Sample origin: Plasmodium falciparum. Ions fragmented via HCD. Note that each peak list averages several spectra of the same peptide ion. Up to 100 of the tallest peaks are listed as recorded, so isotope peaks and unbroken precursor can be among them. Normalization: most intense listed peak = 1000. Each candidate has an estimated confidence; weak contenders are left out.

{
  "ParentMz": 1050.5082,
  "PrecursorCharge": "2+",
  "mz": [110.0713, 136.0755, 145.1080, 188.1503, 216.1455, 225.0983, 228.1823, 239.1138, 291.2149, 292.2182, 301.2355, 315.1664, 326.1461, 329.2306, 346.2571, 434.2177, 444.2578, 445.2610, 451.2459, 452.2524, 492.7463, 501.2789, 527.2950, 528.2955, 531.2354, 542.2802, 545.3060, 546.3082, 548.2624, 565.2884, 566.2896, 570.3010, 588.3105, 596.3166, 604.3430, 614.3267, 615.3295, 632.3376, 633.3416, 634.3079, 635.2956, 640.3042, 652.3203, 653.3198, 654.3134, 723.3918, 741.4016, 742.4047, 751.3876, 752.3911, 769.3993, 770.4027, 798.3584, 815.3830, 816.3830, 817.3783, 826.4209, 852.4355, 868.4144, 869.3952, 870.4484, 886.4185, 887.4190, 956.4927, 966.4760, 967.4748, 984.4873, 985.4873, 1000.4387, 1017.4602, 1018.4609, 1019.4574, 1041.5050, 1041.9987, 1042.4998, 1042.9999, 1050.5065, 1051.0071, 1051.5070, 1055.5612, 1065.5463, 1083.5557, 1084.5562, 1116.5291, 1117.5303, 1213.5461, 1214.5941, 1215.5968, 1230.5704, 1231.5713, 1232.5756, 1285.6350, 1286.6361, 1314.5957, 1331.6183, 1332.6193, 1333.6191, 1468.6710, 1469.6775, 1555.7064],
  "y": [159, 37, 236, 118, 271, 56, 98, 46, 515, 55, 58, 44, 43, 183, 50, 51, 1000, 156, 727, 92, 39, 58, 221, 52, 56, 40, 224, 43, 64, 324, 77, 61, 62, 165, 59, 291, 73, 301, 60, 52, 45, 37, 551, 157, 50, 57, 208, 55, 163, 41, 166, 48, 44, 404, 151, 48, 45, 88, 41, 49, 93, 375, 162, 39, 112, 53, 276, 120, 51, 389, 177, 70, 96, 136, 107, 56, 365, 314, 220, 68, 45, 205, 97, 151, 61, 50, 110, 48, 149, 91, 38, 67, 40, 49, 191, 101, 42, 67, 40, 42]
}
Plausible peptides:
#1 (+144.10)-ALDTSHTNVMAYSNC(+57.02)K(+144.10) (near certain)
Mods: an iTRAQ 4-plex tag on the N-terminus, carbamidomethylation on C15 and an iTRAQ 4-plex tag on K16
Molecular formula: C82[13C]6H142N24[15N]2O29S2
Theoretical neutral mass: 2099.0019 Da
Bonds covered: 15 of 15
Order not shown by the fragments: none
Peak identities:
ion	m/z
b3	444.2578
y2	451.2459
y4	652.3203
y1	291.2149
y5	815.3830
y7	1017.4602
y6	886.4185
precursor^2	1050.5065
y3	565.2884
precursor^2 iso1	1051.0071
b5	632.3376
b5-H2O	614.3267
b8	984.4873
b1	216.1455
tag ion	145.1080
b4	545.3060
b4-H2O	527.2950
precursor^2 iso2	1051.5070
a6	741.4016
b9	1083.5557
y10	1331.6183
b2	329.2306
y7 iso1	1018.4609
b6	769.3993
b6-H2O	751.3876
y6 iso1	887.4190
immonium H	110.0713
y4 iso1	653.3198
b3 iso1	445.2610
y5 iso1	816.3830
y8	1116.5291
y9	1230.5704
precursor-NH3^2	1041.9987
b8 iso1	985.4873
a1	188.1503
b8-H2O	966.4760
b10	1214.5941
precursor-NH3^2 iso1	1042.4998
y10 iso1	1332.6193
b9 iso1	1084.5562
precursor-H2O^2	1041.5050
b7	870.4484
y2 iso1	452.2524
y9 iso1	1231.5713
b7-H2O	852.4355
y3 iso1	566.2896
b5-H2O iso1	615.3295
y7 iso2	1019.4574
a9	1055.5612
b11	1285.6350
y11	1468.6710
y3-NH3	548.2624
y8 iso1	1117.5303
b5 iso1	633.3416
a5	604.3430
a2	301.2355
precursor-NH3^2 iso2	1042.9999
internal SH	225.0983
a6 iso1	742.4047
y1 iso1	292.2182
b8-H2O iso1	967.4748
y4-H2O	634.3079
b4-H2O iso1	528.2955
y2-NH3	434.2177
y7-NH3	1000.4387
y4 iso2	654.3134
y9-NH3	1213.5461
y10-NH3	1314.5957
y6-NH3	869.3952
b10 iso1	1215.5968
b6 iso1	770.4027
y5 iso2	817.3783
internal HT	239.1138
b9-H2O	1065.5463
y4-NH3	635.2956
internal TNV	315.1664
y5-NH3	798.3584
b4 iso1	546.3082
internal TSH	326.1461
y10 iso2	1333.6191
y12	1555.7064
b6-H2O iso1	752.3911
y6-H2O	868.4144
b11 iso1	1286.6361
b9^2	542.2802
y11 iso1	1469.6775
a8	956.4927
b8^2	492.7463
y9 iso2	1232.5756
immonium Y	136.0755